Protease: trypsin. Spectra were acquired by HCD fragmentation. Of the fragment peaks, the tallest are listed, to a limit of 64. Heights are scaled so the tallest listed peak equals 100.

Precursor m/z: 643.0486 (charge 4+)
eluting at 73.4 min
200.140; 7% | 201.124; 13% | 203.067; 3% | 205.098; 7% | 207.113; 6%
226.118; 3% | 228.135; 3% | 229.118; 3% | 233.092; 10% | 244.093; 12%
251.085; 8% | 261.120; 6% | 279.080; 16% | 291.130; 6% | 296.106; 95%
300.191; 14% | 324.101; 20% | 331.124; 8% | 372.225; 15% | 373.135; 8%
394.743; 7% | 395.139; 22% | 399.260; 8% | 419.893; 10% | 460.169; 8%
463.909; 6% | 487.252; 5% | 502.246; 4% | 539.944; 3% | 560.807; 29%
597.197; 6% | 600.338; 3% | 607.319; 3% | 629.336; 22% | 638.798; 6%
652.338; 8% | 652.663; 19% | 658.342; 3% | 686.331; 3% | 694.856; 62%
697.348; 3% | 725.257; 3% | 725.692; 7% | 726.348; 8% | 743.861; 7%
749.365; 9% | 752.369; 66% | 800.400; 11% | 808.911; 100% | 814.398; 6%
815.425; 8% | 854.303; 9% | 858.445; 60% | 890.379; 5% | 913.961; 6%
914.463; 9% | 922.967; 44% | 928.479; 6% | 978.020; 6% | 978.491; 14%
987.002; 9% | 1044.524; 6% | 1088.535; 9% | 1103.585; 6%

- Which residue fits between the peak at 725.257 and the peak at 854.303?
  Subtraction gives 129.046, which matches the residue mass of glutamate (E) (129.043).

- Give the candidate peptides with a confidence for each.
  C[Carbamidomethyl]YASDQEVLDMHGFLRQALC[Carbamidomethyl]R
P(correct): 0.99

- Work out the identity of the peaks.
  - 808.911: y(13)^2
- 296.106: a(2)
- 752.369: y(12)^2
- 694.856: y(11)^2
- 858.445: y(14)^2
- 922.967: y(15)^2
- 560.807: y(9)^2
- 395.139: b(3)
- 629.336: y(10)^2
- 324.101: b(2)
- 978.491: y(16)-NH3^2
- 201.124: internal-EV-CO
- 244.093: internal-DQ
- 800.400: y(13)-NH3^2
- 419.893: y(10)^3
- 749.365: y(19)^3
- 914.463: y(15)-NH3^2
- 987.002: y(16)^2
- 854.303: b(7)
- 331.124: internal-SDQ
- 373.135: internal-DQE
- 460.169: internal-SDQE
- 205.098: internal-GF
- 725.692: y(18)^3
- 743.861: y(12)-NH3^2
- 1103.585: y(9)-NH3
- 638.798: parent-NH3^4
- 597.197: b(5)
- 913.961: y(15)-H2O^2
- 502.246: y(4)-NH3
- 203.067: internal-SD
- 725.257: b(6)
- 229.118: internal-EV